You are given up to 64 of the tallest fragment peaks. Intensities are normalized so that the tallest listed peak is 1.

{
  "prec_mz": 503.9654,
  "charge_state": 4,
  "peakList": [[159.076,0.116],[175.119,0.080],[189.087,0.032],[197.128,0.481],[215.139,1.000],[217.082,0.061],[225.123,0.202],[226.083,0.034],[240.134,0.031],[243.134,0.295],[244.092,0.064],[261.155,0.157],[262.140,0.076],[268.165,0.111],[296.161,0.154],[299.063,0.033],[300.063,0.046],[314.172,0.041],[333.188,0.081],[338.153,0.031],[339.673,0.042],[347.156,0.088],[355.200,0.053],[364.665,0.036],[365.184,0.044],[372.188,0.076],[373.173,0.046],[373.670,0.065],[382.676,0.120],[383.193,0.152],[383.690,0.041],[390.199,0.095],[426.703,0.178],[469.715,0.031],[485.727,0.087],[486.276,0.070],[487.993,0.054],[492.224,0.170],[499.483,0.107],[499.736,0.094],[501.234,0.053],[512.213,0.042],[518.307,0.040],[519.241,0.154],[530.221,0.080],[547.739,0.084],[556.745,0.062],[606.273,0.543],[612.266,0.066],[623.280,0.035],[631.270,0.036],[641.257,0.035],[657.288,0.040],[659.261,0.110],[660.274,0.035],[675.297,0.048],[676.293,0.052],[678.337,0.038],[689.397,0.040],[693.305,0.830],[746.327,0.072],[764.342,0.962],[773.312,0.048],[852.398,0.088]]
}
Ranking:
1. ERDEENQEMSSC(+57.02)K(+57.02)SAR: 90%
Chemical formula: C75H125N27O34S2; Theoretical neutral mass: 2011.8324 Da; Precursor error: +0.1 ppm; Matched intensity: 15%; Bonds covered: 10 of 15; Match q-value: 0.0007; Protein: Nibrin (NBN, O60934); Taxon: Homo sapiens; Precursor neutral mass: 2011.832 Da
Labelled peaks:
m/z 175.119: y1
m/z 333.188: y3
m/z 339.673: y5++
m/z 426.703: y7++
m/z 492.224: y8++
m/z 512.213: b4-H2O
m/z 518.307: y4
m/z 530.221: b4
m/z 547.739: y9-H2O++
m/z 556.745: y9++
m/z 612.266: y10-NH3++
m/z 631.270: a5
m/z 641.257: b5-H2O
m/z 659.261: b5
m/z 678.337: y5
m/z 773.312: b6
m/z 852.398: y7

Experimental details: Derived from Homo sapiens. Sample conditions: material: purified recombinant MRN complex with ATM and DNA; strain: Expi293F (expression host); treatment: BS3 crosslinking with 80 bp dsDNA, ATP and ATM; extract: in-gel trypsin digest. Proteolysis: trypsin. The mass spectrometer was Orbitrap Exploris 480. The peak lists were processed by MaxQuant, which moves fragments of known charge to their 1+ m/z.